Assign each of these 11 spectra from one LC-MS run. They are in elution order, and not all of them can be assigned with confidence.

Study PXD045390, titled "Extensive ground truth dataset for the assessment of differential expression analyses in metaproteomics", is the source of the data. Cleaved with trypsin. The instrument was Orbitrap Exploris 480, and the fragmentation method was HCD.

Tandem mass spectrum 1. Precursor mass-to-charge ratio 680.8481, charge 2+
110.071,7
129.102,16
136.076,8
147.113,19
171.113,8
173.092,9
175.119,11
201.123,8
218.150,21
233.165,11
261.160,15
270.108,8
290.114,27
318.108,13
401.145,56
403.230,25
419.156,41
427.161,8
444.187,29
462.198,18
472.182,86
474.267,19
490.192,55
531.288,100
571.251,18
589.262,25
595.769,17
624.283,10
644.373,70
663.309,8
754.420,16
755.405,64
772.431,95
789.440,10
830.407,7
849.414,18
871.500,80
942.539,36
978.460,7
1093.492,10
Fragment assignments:
ion	m/z
y1 +K	147.113
y2 +A	218.150
y4 +GQ	403.230
y5 +A	474.267
y6 +G	531.288
y7 +L	644.373
y8 +Q	772.431
y9 +V	871.500
y10 +A	942.539
b3 +N[Ammonia-loss]GY	318.108
b4 +T	419.156
b5 +A	490.192
b6 +V	589.262
b8 +QL	830.407
y1-H2O	129.102
y2-NH3	201.123
y8-NH3	755.405
b4-H2O	401.145
b5-H2O	472.182
b6-H2O	571.251
a3	290.114
a5	462.198
int. AV	171.113
int. TA	173.092
imm(Y)	136.076
Match: N[Ammonia-loss]GYTAVQLGAGQAK, 0.70

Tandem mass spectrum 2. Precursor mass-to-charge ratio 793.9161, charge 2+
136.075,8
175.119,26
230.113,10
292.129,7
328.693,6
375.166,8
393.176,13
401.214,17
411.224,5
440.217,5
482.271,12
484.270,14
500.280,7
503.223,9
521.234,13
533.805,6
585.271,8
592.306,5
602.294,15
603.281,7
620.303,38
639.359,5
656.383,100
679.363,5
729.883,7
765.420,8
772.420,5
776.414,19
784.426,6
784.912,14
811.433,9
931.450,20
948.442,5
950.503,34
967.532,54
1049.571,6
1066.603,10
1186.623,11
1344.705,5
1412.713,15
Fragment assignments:
ion	m/z
y1 +R	175.119
y3 +PE	401.214
y5 +VR	656.383
y8 +PVD	967.532
y8++	484.270
y9 +V	1066.603
y9++	533.805
y11++ +YQ	679.363
y12++ +T	729.883
b3 +GAT	230.113
b4 +Y	393.176
b5 +Q	521.234
b6 +V	620.303
b9 +PVD	931.450
b11 +VR	1186.623
b13 +PE	1412.713
y5-NH3	639.359
y8-NH3	950.503
y9-NH3	1049.571
b4-H2O	375.166
b5-H2O	503.223
b6-H2O	602.294
b6-NH3	603.281
a6	592.306
parent-H2O++	784.912
int. YQ	292.129
int. VPVD	411.224
int. VRPE	482.271
imm(Y)	136.075
Match: GATYQVPVDVRPER, 0.99
Molecular formula: C69H111N21O22
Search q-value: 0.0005
Specificity: one end was not made by the enzyme

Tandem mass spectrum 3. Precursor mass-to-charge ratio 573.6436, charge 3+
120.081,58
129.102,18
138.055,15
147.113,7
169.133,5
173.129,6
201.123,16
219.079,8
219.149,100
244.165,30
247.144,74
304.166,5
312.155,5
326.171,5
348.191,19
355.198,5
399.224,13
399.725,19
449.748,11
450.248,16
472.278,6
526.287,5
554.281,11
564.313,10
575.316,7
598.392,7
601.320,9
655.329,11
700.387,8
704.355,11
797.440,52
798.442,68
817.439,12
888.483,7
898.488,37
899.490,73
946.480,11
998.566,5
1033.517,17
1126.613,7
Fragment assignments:
ion	m/z
y1 +K	147.113
y6	598.392
y11	1126.613
b2 +AM[Oxidation]	219.079
y1-H2O	129.102
imm(F)	120.081
Match: AM[Oxidation]VFKPSENTPLGALK, 0.60

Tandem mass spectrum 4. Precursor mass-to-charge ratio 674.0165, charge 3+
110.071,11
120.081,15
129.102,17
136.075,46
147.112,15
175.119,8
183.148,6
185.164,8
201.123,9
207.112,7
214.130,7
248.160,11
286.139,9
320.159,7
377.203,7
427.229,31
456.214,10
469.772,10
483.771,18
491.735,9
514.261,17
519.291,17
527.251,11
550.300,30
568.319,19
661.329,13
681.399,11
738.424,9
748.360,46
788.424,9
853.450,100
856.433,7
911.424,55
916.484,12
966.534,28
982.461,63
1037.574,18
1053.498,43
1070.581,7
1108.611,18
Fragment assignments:
ion	m/z
y1 +K	147.112
y2 +T	248.160
y3 +E	377.203
y4 +H	514.261
y5 +F	661.329
y6 +S	748.360
y7 +Y	911.424
y7++	456.214
y8 +A	982.461
y8++	491.735
y9 +A	1053.498
y9++	527.251
b2 +GR	214.130
b6	568.319
b7 +I	681.399
b8 +G	738.424
b9 +D	853.450
b9++	427.229
b10 +L	966.534
b10++	483.771
b11 +A	1037.574
b11++	519.291
b12 +A	1108.611
y1-H2O	129.102
int. SI	201.123
int. IGD	286.139
imm(H)	110.071
imm(F)	120.081
imm(Y)	136.075
Match: GRPIGSIGDLAAYSFHETK with an M+1 precursor, 0.50 / GRPLGSIGDLAAYSFHETK with an M+1 precursor, 0.50
The sequence fits with Ile and with Leu.

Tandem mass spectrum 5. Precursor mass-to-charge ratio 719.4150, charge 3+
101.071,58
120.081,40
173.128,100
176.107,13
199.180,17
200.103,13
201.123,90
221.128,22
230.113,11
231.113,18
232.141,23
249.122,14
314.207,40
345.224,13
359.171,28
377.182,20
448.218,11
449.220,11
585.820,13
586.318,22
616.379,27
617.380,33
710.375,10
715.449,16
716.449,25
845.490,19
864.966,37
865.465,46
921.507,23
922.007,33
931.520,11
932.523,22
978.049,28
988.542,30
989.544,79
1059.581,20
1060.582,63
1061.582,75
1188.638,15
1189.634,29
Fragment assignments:
ion	m/z
y18++	864.966
y19++ +L	921.507
y20++ +L	978.049
b2 +TV	201.123
b3 +L	314.207
a2	173.128
y18++ M+1	865.465
y19++ M+1	922.007
Match: TVLLGNLVRPASSDAGSGITVK with an M+1 precursor, 0.60

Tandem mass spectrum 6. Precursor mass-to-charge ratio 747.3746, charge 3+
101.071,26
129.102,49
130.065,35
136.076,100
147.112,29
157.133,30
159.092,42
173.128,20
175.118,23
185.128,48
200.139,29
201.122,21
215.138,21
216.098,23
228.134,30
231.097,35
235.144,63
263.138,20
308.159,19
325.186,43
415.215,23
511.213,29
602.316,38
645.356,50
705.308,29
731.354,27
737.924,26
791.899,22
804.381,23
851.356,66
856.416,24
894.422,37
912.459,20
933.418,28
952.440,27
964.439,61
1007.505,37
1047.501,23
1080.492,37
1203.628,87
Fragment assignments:
ion	m/z
y1 +R	175.118
y6	731.354
y7 +Y	894.422
y8 +L	1007.505
y10 +PV	1203.628
y10++	602.316
y14++	856.416
b2 +LA	185.128
b4 +TE	415.215
a2	157.133
imm(Y)	136.076
Match: LATEIEYSQ[Deamidated]PVLYSHFANR with an M+1 precursor, 0.55 / LATEIEYSQPVLYSHFANR with an M+2 precursor, 0.30
Either deamidation, or the instrument picked a heavier isotope.

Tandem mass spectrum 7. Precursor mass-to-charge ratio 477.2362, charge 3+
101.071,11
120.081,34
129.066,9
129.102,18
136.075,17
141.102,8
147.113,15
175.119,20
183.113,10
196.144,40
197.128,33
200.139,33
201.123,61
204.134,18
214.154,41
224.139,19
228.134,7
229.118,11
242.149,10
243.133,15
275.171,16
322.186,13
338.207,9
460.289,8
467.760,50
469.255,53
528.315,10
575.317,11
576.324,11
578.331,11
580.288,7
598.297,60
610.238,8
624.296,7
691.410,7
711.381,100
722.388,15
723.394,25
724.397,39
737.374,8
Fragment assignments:
ion	m/z
y1 +K	147.113
y2 +G	204.134
y3 +A	275.171
b2 +NI	228.134
y1-H2O	129.102
y6-H2O	610.238
a2	200.139
imm(Q)	101.071
imm(Y)	136.075
Match: NIYAQVIDDVAGK + an aluminium ion in place of three protons (+23.958 Da) (site open), 0.40

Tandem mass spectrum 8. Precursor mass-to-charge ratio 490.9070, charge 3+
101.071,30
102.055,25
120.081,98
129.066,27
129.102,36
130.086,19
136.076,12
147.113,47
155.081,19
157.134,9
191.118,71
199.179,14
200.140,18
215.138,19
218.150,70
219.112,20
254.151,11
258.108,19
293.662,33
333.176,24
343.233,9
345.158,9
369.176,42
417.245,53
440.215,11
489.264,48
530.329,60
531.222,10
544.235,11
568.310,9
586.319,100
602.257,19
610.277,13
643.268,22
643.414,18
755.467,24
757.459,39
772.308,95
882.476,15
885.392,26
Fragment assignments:
ion	m/z
y1 +K	147.113
y2 +A	218.150
y3 +D	333.176
y5 +GV	489.264
y6 +P	586.319
y6++	293.662
b2 +AF	219.112
b7	772.308
b8 +L	885.392
y1-H2O	129.102
y1-NH3	130.086
y2-H2O	200.140
y6-H2O	568.310
a2	191.118
int. PG	155.081
int. PGV	254.151
int. PGVD	369.176
int. PGVDA	440.215
imm(E)	102.055
imm(F)	120.081
Match: AFELSAELPGVDAK with an aluminium ion in place of three protons (+23.958 Da); the site is not settled, 0.90

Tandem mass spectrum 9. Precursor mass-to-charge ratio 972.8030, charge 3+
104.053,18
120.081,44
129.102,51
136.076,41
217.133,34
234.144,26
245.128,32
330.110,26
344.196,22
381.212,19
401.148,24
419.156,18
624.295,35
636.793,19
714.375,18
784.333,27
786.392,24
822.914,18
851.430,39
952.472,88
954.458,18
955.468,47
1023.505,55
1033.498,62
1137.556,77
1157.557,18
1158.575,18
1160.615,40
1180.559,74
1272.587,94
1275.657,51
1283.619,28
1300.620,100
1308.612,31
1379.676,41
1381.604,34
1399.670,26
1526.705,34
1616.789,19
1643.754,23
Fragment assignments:
ion	m/z
y2 +SK	234.144
y3 +F	381.212
y5 +DQ	624.295
y7 +NI	851.430
y8 +T	952.472
y9 +A	1023.505
y10 +N	1137.556
y11 +Y	1300.620
y12 +V	1399.670
b10	955.468
b12 +MA	1157.557
b13 +D	1272.587
b13++	636.793
y1-H2O	129.102
int. PF-CO	217.133
int. PF	245.128
int. PFV	344.196
imm(M)	104.053
imm(F)	120.081
imm(Y)	136.076
Match: IKVGDNGEAAMADPFVYNATNIDQFSK with an M+1 precursor, 0.90
Molecular formula: C128H195N33O43S
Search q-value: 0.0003

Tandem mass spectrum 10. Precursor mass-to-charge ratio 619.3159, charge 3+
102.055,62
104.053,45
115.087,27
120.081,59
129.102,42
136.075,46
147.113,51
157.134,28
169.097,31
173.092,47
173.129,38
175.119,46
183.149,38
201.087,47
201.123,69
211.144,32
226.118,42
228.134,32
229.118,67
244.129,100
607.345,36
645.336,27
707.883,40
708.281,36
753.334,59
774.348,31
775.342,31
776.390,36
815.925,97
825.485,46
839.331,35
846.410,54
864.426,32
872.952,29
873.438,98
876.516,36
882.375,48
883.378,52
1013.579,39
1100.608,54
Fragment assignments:
ion	m/z
y1 +R	175.119
y6	839.331
b2 +LP	211.144
b6	607.345
y6-CH4SO	775.342
a2	183.149
imm(E)	102.055
imm(M)	104.053
Match: LPPGIEPISIM[Oxidation]EEMQR, 0.35 / TVAPGDYPVTLYQAFGR with an M+1 precursor, 0.05
Another sequence also explains some of the peaks.

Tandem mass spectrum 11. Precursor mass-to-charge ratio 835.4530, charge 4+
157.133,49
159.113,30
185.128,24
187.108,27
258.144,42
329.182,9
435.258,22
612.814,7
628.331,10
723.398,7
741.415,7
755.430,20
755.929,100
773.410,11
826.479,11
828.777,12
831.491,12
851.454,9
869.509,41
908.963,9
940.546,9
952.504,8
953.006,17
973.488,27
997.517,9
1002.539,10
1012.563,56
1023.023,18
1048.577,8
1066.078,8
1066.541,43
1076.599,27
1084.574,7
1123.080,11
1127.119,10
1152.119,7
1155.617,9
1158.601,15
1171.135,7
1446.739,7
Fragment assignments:
ion	m/z
y3++ +AVK	159.113
y8	869.509
y8++	435.258
y9 +A	940.546
y18++	1012.563
y20++ +GA	1076.599
y21++ +T	1127.119
b2 +AI	185.128
b4 +GS	329.182
b7 +LAD	628.331
b8 +I	741.415
y7-NH3	755.430
b8-H2O	723.398
a2	157.133
int. IGS	258.144
Match: AIGSLADIAANSTGAPDQTRPYLLAPVDLQAVK with an M+2 precursor, 0.90
Molecular formula: C147H242N40O48
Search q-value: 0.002